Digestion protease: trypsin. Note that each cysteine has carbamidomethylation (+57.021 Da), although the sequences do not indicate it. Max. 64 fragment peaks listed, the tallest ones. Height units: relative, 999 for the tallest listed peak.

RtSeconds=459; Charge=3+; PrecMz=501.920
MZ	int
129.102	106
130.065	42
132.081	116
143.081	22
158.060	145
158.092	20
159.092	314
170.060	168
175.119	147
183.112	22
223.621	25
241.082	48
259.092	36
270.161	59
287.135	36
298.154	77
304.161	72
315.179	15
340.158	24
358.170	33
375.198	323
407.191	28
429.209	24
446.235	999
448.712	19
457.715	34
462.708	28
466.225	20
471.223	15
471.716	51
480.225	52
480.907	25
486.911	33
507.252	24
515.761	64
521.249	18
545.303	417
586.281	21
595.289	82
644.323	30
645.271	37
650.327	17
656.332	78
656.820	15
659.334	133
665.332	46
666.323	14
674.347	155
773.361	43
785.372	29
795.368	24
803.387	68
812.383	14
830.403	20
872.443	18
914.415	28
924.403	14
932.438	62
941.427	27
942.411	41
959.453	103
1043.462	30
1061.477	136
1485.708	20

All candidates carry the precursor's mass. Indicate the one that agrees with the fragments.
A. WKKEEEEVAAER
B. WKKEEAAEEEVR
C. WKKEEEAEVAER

A
How many b and y ions does each candidate match? 17 for A, 9 for B and 13 for C.

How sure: very high, 99%
What each peak is: 143.081 is int. AA, 158.092 is b2++, 159.092 is imm W, 175.119 is y1, 223.621 is y4++, 241.082 is int. EE-H2O, 259.092 is int. EE, 287.135 is y2-NH3, 298.154 is b2-NH3, 304.161 is y2, 315.179 is b2, 358.170 is y3-NH3, 375.198 is y3, 407.191 is b6-NH3++, 429.209 is y4-NH3, 446.235 is y4, 457.715 is y8-H2O++, 471.223 is b7-H2O++, 471.716 is b7-NH3++, 480.225 is b7++, 521.249 is b8-NH3++, 545.303 is y5, 586.281 is y10-H2O++, 595.289 is y10++, 650.327 is y11-H2O++, 656.332 is y6-H2O, 659.334 is y11++, 674.347 is y6, 785.372 is y7-H2O, 803.387 is y7, 830.403 is b6, 914.415 is y8-H2O, 932.438 is y8, 941.427 is b7-H2O, 942.411 is b7-NH3, 959.453 is b7, 1043.462 is y9-H2O, 1061.477 is y9